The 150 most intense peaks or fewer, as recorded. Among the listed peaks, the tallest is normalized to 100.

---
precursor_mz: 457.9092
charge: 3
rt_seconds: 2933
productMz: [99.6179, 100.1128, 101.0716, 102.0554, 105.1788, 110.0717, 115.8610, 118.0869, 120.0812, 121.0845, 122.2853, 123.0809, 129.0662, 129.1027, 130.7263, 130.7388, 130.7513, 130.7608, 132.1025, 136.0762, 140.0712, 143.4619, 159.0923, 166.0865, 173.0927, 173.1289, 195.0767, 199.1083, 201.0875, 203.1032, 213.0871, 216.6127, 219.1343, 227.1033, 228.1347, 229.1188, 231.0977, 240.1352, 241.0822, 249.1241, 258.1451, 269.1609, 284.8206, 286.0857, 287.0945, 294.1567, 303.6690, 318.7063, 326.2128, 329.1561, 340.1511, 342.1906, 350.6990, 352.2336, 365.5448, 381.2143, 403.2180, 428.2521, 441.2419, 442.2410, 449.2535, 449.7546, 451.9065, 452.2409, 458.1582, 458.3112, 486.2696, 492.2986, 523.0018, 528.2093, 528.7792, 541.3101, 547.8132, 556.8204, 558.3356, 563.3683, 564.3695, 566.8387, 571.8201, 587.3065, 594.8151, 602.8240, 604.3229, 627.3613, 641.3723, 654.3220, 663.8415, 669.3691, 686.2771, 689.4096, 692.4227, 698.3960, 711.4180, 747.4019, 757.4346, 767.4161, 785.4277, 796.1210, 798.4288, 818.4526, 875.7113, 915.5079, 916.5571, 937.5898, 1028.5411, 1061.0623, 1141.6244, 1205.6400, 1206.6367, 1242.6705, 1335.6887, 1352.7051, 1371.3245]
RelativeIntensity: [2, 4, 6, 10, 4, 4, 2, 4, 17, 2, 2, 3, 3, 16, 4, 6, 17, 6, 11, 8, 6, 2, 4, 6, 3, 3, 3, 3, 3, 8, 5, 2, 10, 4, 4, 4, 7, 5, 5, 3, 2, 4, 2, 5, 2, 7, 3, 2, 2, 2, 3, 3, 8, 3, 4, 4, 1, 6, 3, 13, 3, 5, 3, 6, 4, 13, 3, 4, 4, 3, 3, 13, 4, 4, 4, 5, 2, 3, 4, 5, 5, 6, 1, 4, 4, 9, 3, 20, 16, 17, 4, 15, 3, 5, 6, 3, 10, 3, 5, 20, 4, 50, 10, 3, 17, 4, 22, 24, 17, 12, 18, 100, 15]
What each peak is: 166.0865 -> y1, 587.3065 -> y4, 294.1567 -> y4++, 350.6990 -> y5++, 1028.5411 -> y8, 1141.6244 -> y9, 381.2143 -> y9+++, 1242.6705 -> y10, 231.0977 -> b2, 213.0871 -> b2-H2O, 654.3220 -> b6-H2O, 594.8151 -> b10-H2O++, 102.0554 -> a1, 203.1032 -> a2, 451.9065 -> precursor-H2O+++, 329.1561 -> GRD internal, 442.2410 -> IGRD internal, 101.0716 -> imm(Q), 110.0717 -> imm(H), 120.0812 -> imm(F), 121.0845 -> imm(F) isotope
Call: ETIGRDLHRQF (0.99)
Monoisotopic mass: 1370.7055 Da; Cleavages seen: 6 of 10; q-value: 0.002; Taxon: Homo sapiens; Precursor neutral mass: 1370.706 Da; Order not fixed by the main ion series: G4-D6, H8-Q10

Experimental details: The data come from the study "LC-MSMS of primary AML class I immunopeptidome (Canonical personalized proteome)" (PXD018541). The sample comes from Homo sapiens. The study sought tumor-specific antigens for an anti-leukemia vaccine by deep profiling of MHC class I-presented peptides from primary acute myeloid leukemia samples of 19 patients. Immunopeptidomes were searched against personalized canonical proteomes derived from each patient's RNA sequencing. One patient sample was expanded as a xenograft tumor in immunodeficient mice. Digestion enzyme: none used. Mass spectrometer used: Q Exactive HF.